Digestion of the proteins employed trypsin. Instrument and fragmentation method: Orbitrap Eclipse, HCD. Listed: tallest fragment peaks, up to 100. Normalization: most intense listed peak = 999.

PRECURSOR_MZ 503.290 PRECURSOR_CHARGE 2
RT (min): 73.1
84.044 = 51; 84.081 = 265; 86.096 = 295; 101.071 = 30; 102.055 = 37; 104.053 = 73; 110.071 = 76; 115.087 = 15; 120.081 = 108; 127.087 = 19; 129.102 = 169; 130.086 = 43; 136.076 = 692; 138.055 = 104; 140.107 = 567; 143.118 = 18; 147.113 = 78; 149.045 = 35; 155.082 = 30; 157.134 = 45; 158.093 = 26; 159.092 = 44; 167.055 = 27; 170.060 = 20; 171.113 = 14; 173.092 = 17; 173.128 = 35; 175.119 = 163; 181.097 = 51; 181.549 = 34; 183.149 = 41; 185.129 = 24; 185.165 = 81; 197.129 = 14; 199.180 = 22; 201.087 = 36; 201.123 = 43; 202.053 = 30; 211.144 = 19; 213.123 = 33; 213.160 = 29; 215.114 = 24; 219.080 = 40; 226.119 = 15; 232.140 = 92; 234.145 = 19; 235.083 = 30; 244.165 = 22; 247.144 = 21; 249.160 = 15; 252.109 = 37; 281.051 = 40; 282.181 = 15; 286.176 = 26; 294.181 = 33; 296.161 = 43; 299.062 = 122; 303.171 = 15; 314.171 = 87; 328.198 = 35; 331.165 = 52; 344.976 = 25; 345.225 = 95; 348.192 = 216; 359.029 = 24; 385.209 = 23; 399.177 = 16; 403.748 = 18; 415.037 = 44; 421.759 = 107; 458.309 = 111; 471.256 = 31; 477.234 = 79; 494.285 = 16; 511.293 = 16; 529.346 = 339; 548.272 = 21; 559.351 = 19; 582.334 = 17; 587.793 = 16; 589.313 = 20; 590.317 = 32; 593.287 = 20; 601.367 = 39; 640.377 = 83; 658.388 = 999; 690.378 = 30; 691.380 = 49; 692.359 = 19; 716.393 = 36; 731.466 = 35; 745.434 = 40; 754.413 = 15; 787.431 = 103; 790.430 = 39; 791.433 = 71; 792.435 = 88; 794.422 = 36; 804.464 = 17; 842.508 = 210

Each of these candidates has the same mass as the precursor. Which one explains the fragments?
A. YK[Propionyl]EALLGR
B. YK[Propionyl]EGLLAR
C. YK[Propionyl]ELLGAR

(A)

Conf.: 0.90
Labelled peaks: {"y6": 658.388, "imm Y": 136.076, "y5": 529.346, "imm L/I": 86.096, "b2": 348.192, "y7": 842.508, "y1": 175.119, "y4": 458.309, "y7(2+)": 421.759, "y3": 345.225, "y2": 232.140, "K[Propionyl]E internal": 314.171, "y6-18": 640.377, "b3": 477.234, "b2-17": 331.165, "imm E-18": 84.044, "AL-28 internal": 157.134, "K[Propionyl]E-18 internal": 296.161, "imm E": 102.055, "EA internal": 201.087, "y3-17": 328.198, "y1-17": 158.093, "K[Propionyl]E-28 internal": 286.176, "AL internal": 185.129, "y2-17": 215.114, "K[Propionyl]EA internal": 385.209, "b4": 548.272, "LG-28 internal": 143.118, "EA-28 internal": 173.092, "parent-18(2+)": 494.285, "LG internal": 171.113}